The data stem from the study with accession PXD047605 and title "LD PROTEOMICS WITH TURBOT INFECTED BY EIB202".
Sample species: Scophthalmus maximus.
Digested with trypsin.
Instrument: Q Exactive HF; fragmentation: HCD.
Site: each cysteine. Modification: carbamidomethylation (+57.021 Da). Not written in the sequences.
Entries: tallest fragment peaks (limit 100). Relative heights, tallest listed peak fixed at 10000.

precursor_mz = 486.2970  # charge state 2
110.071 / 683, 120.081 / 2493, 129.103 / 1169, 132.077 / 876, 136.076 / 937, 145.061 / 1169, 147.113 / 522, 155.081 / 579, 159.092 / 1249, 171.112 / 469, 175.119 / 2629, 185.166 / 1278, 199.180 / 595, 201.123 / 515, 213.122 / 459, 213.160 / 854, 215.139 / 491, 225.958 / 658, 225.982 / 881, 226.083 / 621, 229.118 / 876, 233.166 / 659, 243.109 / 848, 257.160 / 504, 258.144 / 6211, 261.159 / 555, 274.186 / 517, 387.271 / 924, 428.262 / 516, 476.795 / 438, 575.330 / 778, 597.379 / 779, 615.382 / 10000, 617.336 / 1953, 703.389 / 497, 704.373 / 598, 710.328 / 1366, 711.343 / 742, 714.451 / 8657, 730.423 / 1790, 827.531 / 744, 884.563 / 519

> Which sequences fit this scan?
#1 SGLVEVLVR (0.99)

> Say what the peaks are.
- y1, 175.119
- y2, 274.186
- y3, 387.271
- y5, 615.382
- y6, 714.451
- y7, 827.531
- y8, 884.563
- b2, 145.061
- b3, 258.144
- y2-NH3, 257.160
- y5-H2O, 597.379
- int GL, 171.112
- int LV-CO, 185.166
- int VE-CO, 201.123
- int LV, 213.160
- int VE, 229.118

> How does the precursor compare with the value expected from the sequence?
With a calculated m/z of 486.2978, the error comes to -1.7 ppm.

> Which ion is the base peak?
Peak at m/z 615.382, assigned y5: the last 5 residues (EVLVR), charge 1+.

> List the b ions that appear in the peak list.
b2 and b3.